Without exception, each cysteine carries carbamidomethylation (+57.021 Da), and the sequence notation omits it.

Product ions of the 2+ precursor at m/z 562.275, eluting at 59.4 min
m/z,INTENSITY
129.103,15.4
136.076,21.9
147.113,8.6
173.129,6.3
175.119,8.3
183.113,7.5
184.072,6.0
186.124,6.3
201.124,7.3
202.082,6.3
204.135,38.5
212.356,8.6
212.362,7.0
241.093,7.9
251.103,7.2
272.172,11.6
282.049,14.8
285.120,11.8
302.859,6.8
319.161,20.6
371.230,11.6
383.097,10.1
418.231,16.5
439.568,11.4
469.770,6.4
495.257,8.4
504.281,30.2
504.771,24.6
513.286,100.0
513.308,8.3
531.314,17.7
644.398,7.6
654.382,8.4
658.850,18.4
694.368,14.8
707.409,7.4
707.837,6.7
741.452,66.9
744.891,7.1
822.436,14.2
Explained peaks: 129.103 y1-H2O, 147.113 y1, 184.072 b2-H3PO4, 186.124 y2-H2O, 204.135 y2, 282.049 b2, 285.120 b3-H3PO4, 319.161 y3, 371.230 y7++, 383.097 b3, 418.231 y4, 469.770 y9-H2O++, 495.257 b5-H3PO4, 513.286 precursor-H3PO4++, 513.308 y5-H2O, 531.314 y5, 644.398 y6, 707.409 b7-H3PO4, 741.452 y7, 822.436 b8-H3PO4
Match: S[+79.9663]NTPILVDGK (0.65); SNT[+79.9663]PILVDGK (0.35)
Too few site-determining ions to place the modification firmly.
From protein: Glucose-6-phosphate isomerase (GPI, P06744) | Position in protein: 107-116 | Organism: Homo sapiens | Neutral mass: 1122.535 Da

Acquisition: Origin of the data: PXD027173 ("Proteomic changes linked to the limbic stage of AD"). Sample origin: Homo sapiens. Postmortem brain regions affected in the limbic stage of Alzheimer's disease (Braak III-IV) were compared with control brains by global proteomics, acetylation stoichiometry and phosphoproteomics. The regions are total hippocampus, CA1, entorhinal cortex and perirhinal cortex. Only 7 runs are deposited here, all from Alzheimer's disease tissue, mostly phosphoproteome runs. The peptides result from digestion with trypsin. Instrument and fragmentation method: Q Exactive HF, HCD.